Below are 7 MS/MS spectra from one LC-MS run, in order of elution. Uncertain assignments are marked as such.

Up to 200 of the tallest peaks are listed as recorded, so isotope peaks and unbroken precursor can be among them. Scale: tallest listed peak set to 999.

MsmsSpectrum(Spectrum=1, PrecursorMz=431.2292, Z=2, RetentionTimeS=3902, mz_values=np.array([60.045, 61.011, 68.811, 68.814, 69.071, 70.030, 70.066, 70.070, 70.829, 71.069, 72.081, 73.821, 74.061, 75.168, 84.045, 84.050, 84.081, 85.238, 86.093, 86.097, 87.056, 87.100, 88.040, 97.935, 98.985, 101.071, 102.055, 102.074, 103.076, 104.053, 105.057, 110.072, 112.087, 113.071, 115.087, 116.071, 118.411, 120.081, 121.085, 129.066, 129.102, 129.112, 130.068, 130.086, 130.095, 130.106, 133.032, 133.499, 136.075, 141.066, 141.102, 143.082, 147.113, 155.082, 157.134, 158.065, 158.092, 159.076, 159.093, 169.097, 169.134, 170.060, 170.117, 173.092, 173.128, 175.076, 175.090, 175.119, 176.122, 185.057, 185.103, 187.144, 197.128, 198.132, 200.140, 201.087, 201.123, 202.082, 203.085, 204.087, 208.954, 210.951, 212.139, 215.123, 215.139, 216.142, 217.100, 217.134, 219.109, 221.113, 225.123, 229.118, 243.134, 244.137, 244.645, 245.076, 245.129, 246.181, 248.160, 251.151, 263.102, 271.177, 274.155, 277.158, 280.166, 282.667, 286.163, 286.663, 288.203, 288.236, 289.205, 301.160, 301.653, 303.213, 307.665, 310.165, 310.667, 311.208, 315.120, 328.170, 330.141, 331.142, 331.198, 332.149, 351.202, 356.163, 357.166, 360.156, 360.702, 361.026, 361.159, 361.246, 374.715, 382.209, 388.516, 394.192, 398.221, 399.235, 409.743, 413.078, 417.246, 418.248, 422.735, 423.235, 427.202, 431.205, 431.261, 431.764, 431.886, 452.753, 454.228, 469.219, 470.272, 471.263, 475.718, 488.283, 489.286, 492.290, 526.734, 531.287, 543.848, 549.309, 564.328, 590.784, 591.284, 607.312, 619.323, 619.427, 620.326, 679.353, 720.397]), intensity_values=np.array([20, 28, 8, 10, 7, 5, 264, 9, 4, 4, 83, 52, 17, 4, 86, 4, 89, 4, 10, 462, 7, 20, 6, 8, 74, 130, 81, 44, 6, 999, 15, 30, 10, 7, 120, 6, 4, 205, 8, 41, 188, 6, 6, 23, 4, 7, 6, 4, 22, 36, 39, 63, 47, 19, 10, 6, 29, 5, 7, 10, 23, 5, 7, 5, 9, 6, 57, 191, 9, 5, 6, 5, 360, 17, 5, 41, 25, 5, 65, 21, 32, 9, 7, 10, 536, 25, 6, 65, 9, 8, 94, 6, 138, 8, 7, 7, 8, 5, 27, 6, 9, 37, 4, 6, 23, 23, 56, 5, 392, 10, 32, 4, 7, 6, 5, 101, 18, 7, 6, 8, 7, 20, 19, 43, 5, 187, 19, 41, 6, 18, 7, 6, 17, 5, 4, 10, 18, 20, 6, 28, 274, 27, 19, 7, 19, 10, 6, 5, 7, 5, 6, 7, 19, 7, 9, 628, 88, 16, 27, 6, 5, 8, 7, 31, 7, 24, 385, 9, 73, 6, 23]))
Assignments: 175.119 -> y1, 288.203 -> y2, 417.246 -> y3, 488.283 -> y4, 244.645 -> y4^2, 619.323 -> y5, 310.165 -> y5^2, 243.134 -> b2, 158.092 -> y1-17, 271.177 -> y2-17, 399.235 -> y3-18, 470.272 -> y4-18, 301.160 -> y5-18^2, 301.653 -> y5-17^2, 225.123 -> b2-18, 356.163 -> b3-18, 427.202 -> b4-18, 102.055 -> a1, 215.139 -> a2, 173.092 -> internal AE-28, 175.090 -> internal MA-28, 201.087 -> internal AE, 203.085 -> internal MA, 84.045 -> Imm-E-18, 86.097 -> Imm-L/I, 104.053 -> Imm-M, 112.087 -> Imm-R-17, 129.112 -> Imm-R, 87.100 -> Imm-L/I 13C, 105.057 -> Imm-M 13C, 159.093 -> y1-17 13C, 176.122 -> y1 13C, 204.087 -> internal MA 13C, 216.142 -> a2 13C, 244.137 -> b2 13C, 289.205 -> y2 13C, 310.667 -> y5^2 13C, 357.166 -> b3-18 13C, 418.248 -> y3 13C, 489.286 -> y4 13C, 620.326 -> y5 13C
Leading candidate: ELMAELR (0.98)
Residues the ladder does not order: E1-L2

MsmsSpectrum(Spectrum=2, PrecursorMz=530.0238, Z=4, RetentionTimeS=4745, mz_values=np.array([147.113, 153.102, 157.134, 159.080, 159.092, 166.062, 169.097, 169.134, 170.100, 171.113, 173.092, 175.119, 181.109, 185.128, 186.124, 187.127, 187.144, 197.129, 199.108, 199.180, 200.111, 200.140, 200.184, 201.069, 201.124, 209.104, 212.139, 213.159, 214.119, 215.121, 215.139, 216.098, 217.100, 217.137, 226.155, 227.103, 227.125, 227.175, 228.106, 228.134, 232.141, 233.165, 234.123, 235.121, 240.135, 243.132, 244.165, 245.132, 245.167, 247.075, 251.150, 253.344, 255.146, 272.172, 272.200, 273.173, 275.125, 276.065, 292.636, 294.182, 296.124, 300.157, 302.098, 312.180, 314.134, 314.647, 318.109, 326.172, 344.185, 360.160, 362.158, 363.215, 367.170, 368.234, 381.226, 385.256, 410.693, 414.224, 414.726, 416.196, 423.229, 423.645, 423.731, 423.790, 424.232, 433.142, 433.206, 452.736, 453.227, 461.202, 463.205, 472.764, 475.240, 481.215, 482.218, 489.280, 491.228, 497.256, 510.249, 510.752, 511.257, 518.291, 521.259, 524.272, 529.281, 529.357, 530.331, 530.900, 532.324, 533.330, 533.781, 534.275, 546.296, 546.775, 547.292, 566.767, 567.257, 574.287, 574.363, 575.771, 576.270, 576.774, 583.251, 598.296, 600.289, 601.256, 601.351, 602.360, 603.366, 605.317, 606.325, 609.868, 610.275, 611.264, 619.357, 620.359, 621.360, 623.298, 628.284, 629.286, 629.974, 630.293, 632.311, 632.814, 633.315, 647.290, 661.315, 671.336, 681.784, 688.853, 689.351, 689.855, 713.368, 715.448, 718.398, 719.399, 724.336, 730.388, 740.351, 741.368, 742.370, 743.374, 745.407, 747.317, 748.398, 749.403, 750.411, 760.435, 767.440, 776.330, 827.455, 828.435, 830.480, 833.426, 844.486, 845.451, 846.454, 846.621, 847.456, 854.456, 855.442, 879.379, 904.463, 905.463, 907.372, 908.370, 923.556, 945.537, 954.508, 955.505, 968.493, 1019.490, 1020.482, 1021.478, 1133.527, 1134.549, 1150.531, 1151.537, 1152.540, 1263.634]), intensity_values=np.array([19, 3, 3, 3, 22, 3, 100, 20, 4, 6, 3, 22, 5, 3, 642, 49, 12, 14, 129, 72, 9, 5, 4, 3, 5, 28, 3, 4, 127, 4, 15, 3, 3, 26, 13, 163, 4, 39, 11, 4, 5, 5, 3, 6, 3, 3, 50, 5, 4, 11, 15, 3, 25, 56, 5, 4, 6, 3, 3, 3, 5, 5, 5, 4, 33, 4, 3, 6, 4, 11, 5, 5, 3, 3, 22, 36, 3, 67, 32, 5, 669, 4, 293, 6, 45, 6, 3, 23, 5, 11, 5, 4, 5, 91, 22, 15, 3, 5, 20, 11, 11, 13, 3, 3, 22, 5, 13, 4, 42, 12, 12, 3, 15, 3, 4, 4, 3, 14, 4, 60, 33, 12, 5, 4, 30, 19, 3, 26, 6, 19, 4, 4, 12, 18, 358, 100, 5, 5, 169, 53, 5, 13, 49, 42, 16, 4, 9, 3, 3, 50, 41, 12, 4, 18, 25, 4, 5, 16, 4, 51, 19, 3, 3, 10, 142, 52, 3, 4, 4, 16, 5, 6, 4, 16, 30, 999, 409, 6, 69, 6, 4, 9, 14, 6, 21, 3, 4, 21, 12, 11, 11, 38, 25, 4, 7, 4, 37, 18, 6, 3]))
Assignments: 147.113 -> y1, 244.165 -> y2, 381.226 -> y3, 605.317 -> y5, 718.398 -> y6, 240.135 -> y6^3, 833.426 -> y7, 904.463 -> y8, 452.736 -> y8^2, 1019.490 -> y9, 510.249 -> y9^2, 1150.531 -> y10, 575.771 -> y10^2, 632.311 -> y11^2, 688.853 -> y12^2, 209.104 -> b2, 367.170 -> b4, 481.215 -> b5, 628.284 -> b6, 314.647 -> b6^2, 741.368 -> b7, 854.456 -> b8, 226.155 -> y2-18, 363.215 -> y3-18, 566.767 -> y10-18^2, 567.257 -> y10-17^2, 463.205 -> b5-18, 610.275 -> b6-18, 724.336 -> b7-17, 598.296 -> b11-18^2, 181.109 -> a2, 600.289 -> a6, 713.368 -> a7, 245.167 -> y2 13C, 482.218 -> b5 13C, 510.752 -> y9^2 13C, 511.257 -> y9^2 13C2, 576.270 -> y10^2 13C, 576.774 -> y10^2 13C2, 606.325 -> y5 13C, 629.286 -> b6 13C, 630.293 -> b6 13C2, 632.814 -> y11^2 13C, 633.315 -> y11^2 13C2, 689.351 -> y12^2 13C, 689.855 -> y12^2 13C2, 719.399 -> y6 13C, 742.370 -> b7 13C, 743.374 -> b7 13C2, 905.463 -> y8 13C, 1151.537 -> y10 13C, 1152.540 -> y10 13C2
Leading candidate: HATGNFIIIMDADLSHHPK (0.90)
Residues the ladder does not order: H1-A2, T3-G4, S15-H16

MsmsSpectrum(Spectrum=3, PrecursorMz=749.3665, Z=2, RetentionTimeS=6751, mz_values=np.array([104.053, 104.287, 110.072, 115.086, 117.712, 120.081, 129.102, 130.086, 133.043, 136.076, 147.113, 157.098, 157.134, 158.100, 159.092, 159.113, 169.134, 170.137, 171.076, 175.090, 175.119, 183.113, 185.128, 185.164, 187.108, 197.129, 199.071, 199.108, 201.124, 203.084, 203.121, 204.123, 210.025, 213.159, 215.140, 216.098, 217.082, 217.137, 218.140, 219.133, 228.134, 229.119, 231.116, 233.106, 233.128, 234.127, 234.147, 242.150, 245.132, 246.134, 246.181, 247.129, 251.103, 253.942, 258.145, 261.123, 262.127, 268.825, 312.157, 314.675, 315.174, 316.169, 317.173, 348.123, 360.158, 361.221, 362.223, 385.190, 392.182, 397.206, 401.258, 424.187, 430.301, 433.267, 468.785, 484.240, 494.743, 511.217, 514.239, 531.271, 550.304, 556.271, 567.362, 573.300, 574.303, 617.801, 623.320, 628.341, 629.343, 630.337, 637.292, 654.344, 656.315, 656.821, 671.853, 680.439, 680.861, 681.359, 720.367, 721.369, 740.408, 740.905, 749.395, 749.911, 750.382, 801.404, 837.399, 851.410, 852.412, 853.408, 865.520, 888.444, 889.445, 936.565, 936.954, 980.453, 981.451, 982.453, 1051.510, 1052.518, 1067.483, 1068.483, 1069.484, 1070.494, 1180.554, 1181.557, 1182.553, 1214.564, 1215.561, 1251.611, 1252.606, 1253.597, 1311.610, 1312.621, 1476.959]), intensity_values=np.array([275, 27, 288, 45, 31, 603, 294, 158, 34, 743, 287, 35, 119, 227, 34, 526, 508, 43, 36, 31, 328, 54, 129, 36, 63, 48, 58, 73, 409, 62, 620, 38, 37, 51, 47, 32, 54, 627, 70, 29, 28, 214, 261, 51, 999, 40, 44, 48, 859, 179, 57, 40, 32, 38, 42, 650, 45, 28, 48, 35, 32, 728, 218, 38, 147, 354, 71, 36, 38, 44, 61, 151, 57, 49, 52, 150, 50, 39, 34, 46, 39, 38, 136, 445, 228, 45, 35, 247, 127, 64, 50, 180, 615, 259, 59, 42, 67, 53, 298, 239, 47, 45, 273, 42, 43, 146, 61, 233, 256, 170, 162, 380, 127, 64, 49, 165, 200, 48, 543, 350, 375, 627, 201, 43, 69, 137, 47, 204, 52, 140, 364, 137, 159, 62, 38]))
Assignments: 147.113 -> y1, 234.147 -> y2, 397.206 -> y3, 484.240 -> y4, 654.344 -> y6, 801.404 -> y7, 888.444 -> y8, 1051.510 -> y9, 1214.564 -> y10, 1311.610 -> y11, 656.315 -> y11^2, 187.108 -> b2, 129.102 -> y1-18, 130.086 -> y1-17, 159.113 -> a2, 258.145 -> internal GLS, 424.187 -> internal PYY, 511.217 -> internal PYYS, 120.081 -> Imm-F, 136.076 -> Imm-Y, 656.821 -> y11^2 13C, 889.445 -> y8 13C, 1052.518 -> y9 13C, 1215.561 -> y10 13C, 1312.621 -> y11 13C
Leading candidate: SVPYYSFGLSYSK (0.99)
Residues the ladder does not order: S1-V2, G8-L9

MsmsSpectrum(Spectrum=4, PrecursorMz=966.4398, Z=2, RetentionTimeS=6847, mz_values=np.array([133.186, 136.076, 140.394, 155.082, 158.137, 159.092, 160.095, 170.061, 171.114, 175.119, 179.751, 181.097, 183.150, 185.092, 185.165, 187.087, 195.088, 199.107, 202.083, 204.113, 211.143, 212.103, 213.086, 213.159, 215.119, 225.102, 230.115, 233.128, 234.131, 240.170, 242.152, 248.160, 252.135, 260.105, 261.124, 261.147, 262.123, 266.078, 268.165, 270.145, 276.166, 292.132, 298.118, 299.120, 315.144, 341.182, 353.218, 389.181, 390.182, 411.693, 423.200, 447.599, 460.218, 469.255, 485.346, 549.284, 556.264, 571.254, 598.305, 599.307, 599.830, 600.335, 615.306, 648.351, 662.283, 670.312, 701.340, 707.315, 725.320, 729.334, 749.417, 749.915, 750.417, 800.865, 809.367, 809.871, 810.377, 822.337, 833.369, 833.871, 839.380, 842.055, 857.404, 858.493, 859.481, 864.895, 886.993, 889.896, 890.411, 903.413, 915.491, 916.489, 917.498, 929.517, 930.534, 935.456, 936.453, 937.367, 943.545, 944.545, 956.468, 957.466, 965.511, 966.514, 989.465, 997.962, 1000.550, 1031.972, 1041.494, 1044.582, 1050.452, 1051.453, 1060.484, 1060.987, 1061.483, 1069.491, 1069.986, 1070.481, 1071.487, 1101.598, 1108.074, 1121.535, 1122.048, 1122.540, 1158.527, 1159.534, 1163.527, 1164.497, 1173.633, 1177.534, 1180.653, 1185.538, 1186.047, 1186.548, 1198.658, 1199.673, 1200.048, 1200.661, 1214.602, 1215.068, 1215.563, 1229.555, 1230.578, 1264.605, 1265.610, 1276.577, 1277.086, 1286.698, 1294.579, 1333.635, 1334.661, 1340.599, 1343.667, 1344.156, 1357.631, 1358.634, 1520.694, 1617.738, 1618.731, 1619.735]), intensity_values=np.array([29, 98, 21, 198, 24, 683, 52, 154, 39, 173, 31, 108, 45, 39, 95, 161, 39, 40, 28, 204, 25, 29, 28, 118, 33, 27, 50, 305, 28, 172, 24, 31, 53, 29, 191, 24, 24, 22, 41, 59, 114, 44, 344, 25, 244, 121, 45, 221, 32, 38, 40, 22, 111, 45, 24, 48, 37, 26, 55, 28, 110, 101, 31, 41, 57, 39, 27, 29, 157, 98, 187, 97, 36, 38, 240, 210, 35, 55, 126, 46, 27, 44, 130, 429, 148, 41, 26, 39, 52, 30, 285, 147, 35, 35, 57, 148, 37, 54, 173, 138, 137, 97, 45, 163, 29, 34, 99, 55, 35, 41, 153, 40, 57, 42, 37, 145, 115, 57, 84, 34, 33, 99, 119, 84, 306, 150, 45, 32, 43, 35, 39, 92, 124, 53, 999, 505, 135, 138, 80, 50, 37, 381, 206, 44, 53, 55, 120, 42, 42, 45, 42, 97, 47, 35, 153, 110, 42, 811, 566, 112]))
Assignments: 175.119 -> y1, 469.255 -> y3, 598.305 -> y4, 729.334 -> y5, 857.404 -> y6, 956.468 -> y7, 1071.487 -> y8, 1158.527 -> y9, 1229.555 -> y10, 1357.631 -> y11, 1520.694 -> y12, 1617.738 -> y13, 809.367 -> y13^2, 315.144 -> b2, 839.380 -> y6-18, 571.254 -> y9-17^2, 1340.599 -> y11-17, 670.312 -> y11-18^2, 800.865 -> y13-17^2, 864.895 -> y14-17^2, 298.118 -> b2-17, 1185.538 -> b10-18, 389.181 -> internal QPY, 460.218 -> internal PYQA, 662.283 -> internal PYQASD, 136.076 -> Imm-Y, 159.092 -> Imm-W, 160.095 -> Imm-W 13C, 299.120 -> b2-17 13C, 390.182 -> internal QPY 13C, 599.307 -> y4 13C, 809.871 -> y13^2 13C, 810.377 -> y13^2 13C2, 957.466 -> y7 13C, 1159.534 -> y9 13C, 1186.548 -> b10-18 13C, 1358.634 -> y11 13C, 1618.731 -> y13 13C, 1619.735 -> y13 13C2
Leading candidate: WQPYQASDVQMEFFR (0.99)
Residues the ladder does not order: W1-Q2

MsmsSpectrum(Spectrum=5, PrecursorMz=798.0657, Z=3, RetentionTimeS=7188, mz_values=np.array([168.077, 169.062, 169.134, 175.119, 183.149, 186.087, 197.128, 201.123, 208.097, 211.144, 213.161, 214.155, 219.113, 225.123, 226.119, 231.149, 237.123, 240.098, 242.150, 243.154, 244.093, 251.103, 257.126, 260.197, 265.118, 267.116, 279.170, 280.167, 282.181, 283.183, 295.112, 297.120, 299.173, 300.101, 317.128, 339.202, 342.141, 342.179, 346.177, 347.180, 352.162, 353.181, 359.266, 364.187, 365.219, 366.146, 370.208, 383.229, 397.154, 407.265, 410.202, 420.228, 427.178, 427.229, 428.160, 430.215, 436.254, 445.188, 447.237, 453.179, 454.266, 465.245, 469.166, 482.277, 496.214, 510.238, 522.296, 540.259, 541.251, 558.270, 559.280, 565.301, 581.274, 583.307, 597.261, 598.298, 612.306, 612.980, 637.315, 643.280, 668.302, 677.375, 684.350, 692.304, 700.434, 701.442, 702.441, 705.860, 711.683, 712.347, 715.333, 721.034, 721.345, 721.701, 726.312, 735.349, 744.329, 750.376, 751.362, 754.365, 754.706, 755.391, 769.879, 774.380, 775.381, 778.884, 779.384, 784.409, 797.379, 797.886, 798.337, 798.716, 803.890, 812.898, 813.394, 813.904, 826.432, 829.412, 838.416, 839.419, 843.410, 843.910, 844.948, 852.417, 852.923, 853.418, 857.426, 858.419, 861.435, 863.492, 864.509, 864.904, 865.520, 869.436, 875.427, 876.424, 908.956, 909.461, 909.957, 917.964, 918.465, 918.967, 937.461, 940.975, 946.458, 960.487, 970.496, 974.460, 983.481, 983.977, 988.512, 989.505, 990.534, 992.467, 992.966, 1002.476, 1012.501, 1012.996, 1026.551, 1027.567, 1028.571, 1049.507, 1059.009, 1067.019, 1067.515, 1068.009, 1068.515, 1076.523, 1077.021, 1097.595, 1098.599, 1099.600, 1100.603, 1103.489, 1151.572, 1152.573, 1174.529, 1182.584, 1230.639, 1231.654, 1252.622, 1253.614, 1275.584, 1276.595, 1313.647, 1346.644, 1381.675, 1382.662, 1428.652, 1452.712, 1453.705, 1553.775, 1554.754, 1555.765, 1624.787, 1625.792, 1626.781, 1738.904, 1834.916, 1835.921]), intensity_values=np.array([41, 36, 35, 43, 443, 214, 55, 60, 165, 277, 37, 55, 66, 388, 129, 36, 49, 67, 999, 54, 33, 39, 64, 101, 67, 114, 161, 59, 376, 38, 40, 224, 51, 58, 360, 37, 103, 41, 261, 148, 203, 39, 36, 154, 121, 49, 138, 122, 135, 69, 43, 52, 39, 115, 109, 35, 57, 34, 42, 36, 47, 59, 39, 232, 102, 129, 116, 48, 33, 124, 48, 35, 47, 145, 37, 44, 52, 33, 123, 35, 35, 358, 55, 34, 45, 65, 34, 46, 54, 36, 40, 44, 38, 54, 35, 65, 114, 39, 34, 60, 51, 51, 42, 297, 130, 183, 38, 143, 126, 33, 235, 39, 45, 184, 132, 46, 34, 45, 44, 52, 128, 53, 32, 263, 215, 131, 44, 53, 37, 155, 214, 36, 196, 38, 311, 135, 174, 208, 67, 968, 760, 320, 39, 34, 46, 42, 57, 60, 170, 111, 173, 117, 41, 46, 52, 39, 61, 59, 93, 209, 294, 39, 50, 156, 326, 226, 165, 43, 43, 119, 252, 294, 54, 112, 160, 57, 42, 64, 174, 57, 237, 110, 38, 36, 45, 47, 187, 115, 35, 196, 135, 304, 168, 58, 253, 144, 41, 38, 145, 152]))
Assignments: 279.170 -> y2, 407.265 -> y3, 522.296 -> y4, 637.315 -> y5, 774.380 -> y6, 875.427 -> y7, 988.512 -> y8, 1151.572 -> y9, 1252.622 -> y10, 1381.675 -> y11, 1452.712 -> y12, 1624.787 -> y14, 812.898 -> y14^2, 869.436 -> y15^2, 1834.916 -> y16, 917.964 -> y16^2, 983.481 -> y17^2, 242.150 -> b2, 370.208 -> b3, 427.229 -> b4, 558.270 -> b5, 970.496 -> y8-18, 803.890 -> y14-18^2, 908.956 -> y16-18^2, 1067.019 -> y19-18^2, 1067.515 -> y19-17^2, 225.123 -> b2-17, 353.181 -> b3-17, 410.202 -> b4-17, 540.259 -> b5-18, 214.155 -> a2, 183.149 -> internal PL-28, 186.087 -> internal QG, 211.144 -> internal PL, 237.123 -> internal TY-28, 257.126 -> internal QQ, 265.118 -> internal TY, 282.181 -> internal PLA, 317.128 -> internal QGM, 383.229 -> internal PLAT, 445.188 -> internal QQGM, 454.266 -> internal PLATA, 469.166 -> internal THDD, 496.214 -> internal HDDK, 583.307 -> internal PLATAE, 243.154 -> b2 13C, 283.183 -> internal PLA 13C, 775.381 -> y6 13C, 813.394 -> y14^2 13C, 876.424 -> y7 13C, 909.461 -> y16-18^2 13C, 909.957 -> y16-18^2 13C2, 918.465 -> y16^2 13C, 918.967 -> y16^2 13C2, 983.977 -> y17^2 13C, 1068.009 -> y19-17^2 13C, 1068.515 -> y19-17^2 13C2, 1152.573 -> y9 13C, 1453.705 -> y12 13C, 1625.792 -> y14 13C, 1835.921 -> y16 13C
Leading candidate: LQQGMPLATAETYLTHDDKFL (0.99)
Residues the ladder does not order: L1-Q2, A8-T9, F20-L21

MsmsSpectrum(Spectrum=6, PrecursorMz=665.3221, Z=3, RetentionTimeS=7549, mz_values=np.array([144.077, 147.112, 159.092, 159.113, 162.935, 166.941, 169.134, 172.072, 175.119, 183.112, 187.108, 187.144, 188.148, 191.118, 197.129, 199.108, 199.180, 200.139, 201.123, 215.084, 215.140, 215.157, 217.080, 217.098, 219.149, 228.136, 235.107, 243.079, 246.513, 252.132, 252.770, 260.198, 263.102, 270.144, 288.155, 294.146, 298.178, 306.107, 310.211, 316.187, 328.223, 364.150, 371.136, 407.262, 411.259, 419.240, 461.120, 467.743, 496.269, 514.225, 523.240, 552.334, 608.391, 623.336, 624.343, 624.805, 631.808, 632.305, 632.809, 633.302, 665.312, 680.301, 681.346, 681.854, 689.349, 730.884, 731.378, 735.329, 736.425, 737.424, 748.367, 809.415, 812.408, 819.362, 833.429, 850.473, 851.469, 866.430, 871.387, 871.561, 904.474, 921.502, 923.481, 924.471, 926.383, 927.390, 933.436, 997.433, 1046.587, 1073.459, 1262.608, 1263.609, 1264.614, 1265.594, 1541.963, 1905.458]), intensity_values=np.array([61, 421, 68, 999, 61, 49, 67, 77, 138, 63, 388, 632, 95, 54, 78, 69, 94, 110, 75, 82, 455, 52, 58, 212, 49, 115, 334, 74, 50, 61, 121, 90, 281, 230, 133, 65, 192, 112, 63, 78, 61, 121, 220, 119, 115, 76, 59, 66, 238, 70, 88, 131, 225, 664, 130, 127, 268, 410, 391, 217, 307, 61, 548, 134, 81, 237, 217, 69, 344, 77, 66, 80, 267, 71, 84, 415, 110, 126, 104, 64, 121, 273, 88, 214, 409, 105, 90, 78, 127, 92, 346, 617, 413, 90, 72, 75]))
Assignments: 147.112 -> y1, 260.198 -> y2, 407.262 -> y3, 623.336 -> y5, 736.425 -> y6, 850.473 -> y7, 921.502 -> y8, 866.430 -> y15^2, 263.102 -> b2, 926.383 -> b8, 1073.459 -> b9, 833.429 -> y7-17, 904.474 -> y8-17, 235.107 -> a2, 364.150 -> internal SEF, 624.343 -> y5 13C, 737.424 -> y6 13C, 851.469 -> y7 13C, 927.390 -> b8 13C
Leading candidate: FDGFKESDFANLSEFLK (0.99)
Residues the ladder does not order: F1-D2, G3-D8, S13-E14

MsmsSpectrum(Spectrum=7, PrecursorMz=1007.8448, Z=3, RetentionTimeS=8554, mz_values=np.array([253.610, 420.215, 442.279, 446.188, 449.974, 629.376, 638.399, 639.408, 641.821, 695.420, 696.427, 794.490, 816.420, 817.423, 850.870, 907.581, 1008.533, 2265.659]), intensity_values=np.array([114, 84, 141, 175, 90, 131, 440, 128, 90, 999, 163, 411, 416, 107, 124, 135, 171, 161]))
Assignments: 442.279 -> y4, 638.399 -> y6, 695.420 -> y7, 794.490 -> y8, 907.581 -> y9, 639.408 -> y6 13C, 696.427 -> y7 13C
Leading candidate: IIYVGSAEC[Carbamidomethyl]SDYDQVLDSVLVGPVPIGR (0.60)

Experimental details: The sample was obtained from Nematostella vectensis. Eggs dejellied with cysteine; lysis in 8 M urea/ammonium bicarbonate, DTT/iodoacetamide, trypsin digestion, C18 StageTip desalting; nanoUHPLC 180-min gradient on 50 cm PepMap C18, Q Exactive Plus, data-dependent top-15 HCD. The proteins underwent trypsin digestion. Ions fragmented via HCD.